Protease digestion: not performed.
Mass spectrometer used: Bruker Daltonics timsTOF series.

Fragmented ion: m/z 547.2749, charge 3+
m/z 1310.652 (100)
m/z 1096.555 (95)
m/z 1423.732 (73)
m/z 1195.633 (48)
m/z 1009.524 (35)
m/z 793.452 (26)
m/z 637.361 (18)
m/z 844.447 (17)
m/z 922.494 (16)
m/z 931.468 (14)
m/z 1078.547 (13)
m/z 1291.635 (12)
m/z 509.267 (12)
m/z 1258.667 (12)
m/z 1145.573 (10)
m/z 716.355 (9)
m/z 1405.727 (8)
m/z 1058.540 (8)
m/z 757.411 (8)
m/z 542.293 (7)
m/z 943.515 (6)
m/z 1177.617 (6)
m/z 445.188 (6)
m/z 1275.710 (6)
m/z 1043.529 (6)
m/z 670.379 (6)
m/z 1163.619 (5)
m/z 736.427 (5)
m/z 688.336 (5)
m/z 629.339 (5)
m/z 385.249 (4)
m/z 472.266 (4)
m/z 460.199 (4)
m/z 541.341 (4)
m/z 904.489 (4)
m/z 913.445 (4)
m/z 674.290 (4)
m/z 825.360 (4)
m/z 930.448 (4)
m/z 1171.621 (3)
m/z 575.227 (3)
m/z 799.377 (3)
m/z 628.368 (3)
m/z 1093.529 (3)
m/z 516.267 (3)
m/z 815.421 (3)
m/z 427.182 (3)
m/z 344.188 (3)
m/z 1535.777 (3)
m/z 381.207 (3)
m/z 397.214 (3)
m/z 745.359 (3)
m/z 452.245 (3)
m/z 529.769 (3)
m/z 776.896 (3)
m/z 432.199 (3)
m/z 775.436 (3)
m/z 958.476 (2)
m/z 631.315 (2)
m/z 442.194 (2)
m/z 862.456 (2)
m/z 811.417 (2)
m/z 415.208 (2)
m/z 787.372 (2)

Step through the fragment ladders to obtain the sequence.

The precursor appears at m/z 547.2749 with charge 3+; its neutral mass is 1638.803 Da.

y ions in order from the C-terminus, measured from water plus a proton (19.018):
y? 381.207: +362.189 = residues not identified by this step
y? 452.245: +71.038 = A
y? 509.267: +57.022 = G
y? 637.361: +128.094 = K
y? 736.427: +99.066 = V
y? 793.452: +57.025 = G
y? 922.494: +129.042 = E
y? 1009.524: +87.030 = S
y? 1096.555: +87.031 = S
y? 1195.633: +99.078 = V
y? 1310.652: +115.019 = D
y? 1423.732: +113.080 = L/I
Subtract the last y ion from the whole peptide (MH+): 216.08 = tentatively C + L/I, or D + T, or E + S, order unknown

Putting the steps together: [216.08]LDVSSEGVKGA[362.189]. This is not a full sequence. L stands for leucine or isoleucine, which have the same mass.

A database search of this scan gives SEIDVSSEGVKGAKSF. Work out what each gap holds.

SE accounts for the 216.08 gap (calc. 216.075).
KSF accounts for the 362.189 gap (calc. 362.195).
The peptide's calculated mass is 1638.810 Da.

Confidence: firm, 99%
Assigned peaks:
ion	m/z
int. GAKS	344.19
y_3+	381.21
int. KGAK	385.25
b_4-H2O+	427.18
b_4+	445.19
y_4+	452.25
y_5+	509.27
y_6+	637.36
y_7+	736.43
y_8-H2O+	775.44
y_15++	776.90
y_8+	793.45
y_9-H2O+	904.49
y_9+	922.49
y_10+	1009.52
y_11-H2O+	1078.55
y_11+	1096.56
y_12-H2O+	1177.62
y_12+	1195.63
y_13+	1310.65
y_14-H2O+	1405.73
y_14+	1423.73